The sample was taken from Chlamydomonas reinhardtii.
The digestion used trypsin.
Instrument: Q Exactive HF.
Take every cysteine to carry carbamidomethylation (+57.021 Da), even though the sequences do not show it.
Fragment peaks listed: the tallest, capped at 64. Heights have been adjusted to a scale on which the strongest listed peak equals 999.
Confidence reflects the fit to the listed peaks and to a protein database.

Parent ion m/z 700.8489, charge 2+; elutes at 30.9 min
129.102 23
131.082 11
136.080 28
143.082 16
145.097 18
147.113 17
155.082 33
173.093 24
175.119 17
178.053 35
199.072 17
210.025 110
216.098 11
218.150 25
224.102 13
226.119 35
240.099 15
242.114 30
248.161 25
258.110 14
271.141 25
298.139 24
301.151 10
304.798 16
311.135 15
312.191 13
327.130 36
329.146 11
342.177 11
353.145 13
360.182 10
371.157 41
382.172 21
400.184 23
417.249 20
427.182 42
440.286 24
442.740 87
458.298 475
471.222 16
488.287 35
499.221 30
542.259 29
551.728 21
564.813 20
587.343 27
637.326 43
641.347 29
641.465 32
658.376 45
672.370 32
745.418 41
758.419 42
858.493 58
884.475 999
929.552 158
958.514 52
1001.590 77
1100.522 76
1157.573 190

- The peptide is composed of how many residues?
  Length: 14 residues.

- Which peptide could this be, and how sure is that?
  ATAGSEPEAEPLTK
P(correct): 0.99

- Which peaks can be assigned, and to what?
  129.102,y1-H2O
145.097,a2
147.113,y1
155.082,b2-H2O
173.093,b2
216.098,int. AGS
226.119,b3-H2O
248.161,y2
298.139,int. PEA
301.151,b4
312.191,int. PLT
371.157,int. GSEP
427.182,int. EPEA
440.286,y4-H2O
442.740,y8++
458.298,y4
499.221,b6-H2O
542.259,y10-NH3++
587.343,y5
637.326,int. PEAEPL
641.347,y6-NH3
658.376,y6
884.475,y8
1157.573,y11

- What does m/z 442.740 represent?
  m/z 442.740 is assigned as y8++, that is, the last 8 residues (PEAEPLTK), charge 2+.

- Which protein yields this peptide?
  Heme oxygenase (CHLRE_11g467753v5, A0A2K3D7X1), residues 6 to 19 (other genes whose proteins hold it: 1).

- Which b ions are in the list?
  b2 and b4.